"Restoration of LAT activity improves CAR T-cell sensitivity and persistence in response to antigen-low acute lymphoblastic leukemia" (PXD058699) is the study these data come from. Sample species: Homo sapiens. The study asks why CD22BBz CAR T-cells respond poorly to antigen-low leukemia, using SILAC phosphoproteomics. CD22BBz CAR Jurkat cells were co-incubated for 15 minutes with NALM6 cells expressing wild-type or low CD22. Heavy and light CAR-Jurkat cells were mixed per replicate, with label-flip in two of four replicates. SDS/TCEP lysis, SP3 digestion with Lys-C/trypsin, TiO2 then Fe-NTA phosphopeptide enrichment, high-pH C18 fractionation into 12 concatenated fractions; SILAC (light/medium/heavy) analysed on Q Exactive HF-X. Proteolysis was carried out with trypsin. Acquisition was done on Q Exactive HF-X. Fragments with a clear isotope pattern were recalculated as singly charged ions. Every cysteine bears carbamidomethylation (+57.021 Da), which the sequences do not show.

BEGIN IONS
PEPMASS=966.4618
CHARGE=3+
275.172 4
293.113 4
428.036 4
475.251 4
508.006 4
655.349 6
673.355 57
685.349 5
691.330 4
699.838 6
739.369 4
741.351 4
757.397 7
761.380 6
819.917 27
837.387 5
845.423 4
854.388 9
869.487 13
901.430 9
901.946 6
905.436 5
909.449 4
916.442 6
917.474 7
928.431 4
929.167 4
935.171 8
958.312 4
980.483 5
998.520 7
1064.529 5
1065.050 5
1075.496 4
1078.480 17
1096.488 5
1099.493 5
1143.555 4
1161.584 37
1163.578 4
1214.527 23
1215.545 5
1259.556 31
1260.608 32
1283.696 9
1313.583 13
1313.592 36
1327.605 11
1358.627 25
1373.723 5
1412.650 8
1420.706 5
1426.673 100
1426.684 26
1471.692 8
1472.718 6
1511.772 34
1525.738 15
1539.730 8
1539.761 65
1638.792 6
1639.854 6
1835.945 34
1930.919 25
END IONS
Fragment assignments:
275.172  y2
475.251  y4
673.355  y6
1096.488  y9
1259.556  y10
1358.627  y11
1471.692  y12
685.349  b6
1099.493  b10
1214.527  b11
1313.583  b12
1426.673  b13
1539.761  b14
1638.792  b15
819.917  b15 2+
901.430  b16 2+
1930.919  b17
655.349  y6-H2O
869.487  y8-H3PO4
998.520  y9-H3PO4
1078.480  y9-H2O
1161.584  y10-H3PO4
1373.723  y12-H3PO4
761.380  b14-H2O 2+
293.113  internal-YE
Potential peptides: {"KKPEDSPSDDDVLIVYELT[Phospho]PTAEQK": "near certain, 99%"}
Modified residues: phosphorylation on T19; Elemental formula: C123H198N29O49P; Error: +0.2 ppm; Bonds covered: 12 of 24; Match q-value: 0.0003; Protein match: E3 SUMO-protein ligase RanBP2 (RANBP2, P49792); Taxon: Homo sapiens; Neutral mass: 2896.364 Da; Stretches of unproven order: K1-S6, P7-D10, L18-T19, P20-T21, A22-E23, Q24-K25